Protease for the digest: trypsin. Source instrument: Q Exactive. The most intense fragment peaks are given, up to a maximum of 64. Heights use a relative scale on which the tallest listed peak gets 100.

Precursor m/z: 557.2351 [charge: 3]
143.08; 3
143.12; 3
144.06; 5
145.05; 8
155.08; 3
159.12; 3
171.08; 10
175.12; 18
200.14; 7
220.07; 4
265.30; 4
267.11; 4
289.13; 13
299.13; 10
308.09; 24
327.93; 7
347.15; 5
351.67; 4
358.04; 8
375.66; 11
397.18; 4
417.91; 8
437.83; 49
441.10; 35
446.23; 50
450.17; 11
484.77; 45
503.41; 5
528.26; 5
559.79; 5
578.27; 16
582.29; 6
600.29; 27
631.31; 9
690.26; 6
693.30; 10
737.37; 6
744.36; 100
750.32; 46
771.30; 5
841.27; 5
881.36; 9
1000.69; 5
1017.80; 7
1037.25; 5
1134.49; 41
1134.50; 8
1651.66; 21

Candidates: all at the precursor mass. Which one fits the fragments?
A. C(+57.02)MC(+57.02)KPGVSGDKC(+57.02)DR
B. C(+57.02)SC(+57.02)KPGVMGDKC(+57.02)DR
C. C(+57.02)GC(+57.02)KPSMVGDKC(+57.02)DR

Pick B, C(+57.02)SC(+57.02)KPGVMGDKC(+57.02)DR.

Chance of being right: 0.99
What each peak is: 175.12: y1+ | 220.07: a2+ | 347.15: y5++ | 375.66: y6++ | 450.17: y3+ | 578.27: y4+ | 690.26: b6+ | 693.30: y5+ | 750.32: y6+ | 881.36: y7+ | 1134.50: y10+